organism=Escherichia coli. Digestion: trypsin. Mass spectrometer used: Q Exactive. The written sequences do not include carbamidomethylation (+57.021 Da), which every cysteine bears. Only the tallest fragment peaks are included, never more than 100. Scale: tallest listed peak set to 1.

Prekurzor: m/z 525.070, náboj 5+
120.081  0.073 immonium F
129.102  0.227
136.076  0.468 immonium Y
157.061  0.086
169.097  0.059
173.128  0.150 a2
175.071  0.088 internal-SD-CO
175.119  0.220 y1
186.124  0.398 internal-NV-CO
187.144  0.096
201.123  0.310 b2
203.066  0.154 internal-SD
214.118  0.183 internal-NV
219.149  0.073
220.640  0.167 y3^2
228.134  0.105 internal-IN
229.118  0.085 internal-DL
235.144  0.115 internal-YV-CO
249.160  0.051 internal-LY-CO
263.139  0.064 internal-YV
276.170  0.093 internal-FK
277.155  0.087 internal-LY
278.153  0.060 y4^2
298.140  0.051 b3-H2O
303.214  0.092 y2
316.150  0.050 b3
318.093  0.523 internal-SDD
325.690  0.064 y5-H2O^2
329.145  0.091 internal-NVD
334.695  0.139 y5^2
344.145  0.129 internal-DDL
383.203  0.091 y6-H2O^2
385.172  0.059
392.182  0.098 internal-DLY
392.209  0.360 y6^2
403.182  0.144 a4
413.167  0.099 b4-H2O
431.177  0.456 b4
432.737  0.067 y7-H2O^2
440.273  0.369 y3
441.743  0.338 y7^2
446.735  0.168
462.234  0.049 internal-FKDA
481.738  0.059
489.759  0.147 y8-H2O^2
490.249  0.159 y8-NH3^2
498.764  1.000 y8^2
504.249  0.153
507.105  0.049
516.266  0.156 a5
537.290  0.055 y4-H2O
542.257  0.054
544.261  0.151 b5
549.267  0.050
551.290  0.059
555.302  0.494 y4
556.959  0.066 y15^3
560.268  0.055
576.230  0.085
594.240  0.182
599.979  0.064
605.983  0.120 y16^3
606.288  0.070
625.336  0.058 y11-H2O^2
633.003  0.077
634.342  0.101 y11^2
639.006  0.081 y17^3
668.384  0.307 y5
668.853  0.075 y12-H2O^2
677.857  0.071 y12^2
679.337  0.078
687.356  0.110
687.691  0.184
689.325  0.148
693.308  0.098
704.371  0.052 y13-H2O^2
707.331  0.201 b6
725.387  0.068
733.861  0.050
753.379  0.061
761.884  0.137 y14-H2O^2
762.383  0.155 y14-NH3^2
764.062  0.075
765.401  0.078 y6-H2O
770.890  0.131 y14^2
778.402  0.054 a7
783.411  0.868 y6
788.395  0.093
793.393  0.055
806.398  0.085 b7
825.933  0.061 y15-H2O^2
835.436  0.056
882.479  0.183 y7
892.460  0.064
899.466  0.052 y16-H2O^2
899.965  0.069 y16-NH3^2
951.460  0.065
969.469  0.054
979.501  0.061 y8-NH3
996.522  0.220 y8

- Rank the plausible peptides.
  ISDDLYVFKDASGTINVDIDHKR
Match probability: 99%

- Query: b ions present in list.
  b2, b3, b4, b5, b6 and b7.

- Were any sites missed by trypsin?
  n = 2; after K9 and K22.

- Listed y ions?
  y1, y2, y3, y4, y5, y6, y7, y8, y11, y12, y14, y15, y16 and y17.

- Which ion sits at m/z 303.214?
  It is y2 at m/z 303.214: the last 2 residues (KR), charge 1+.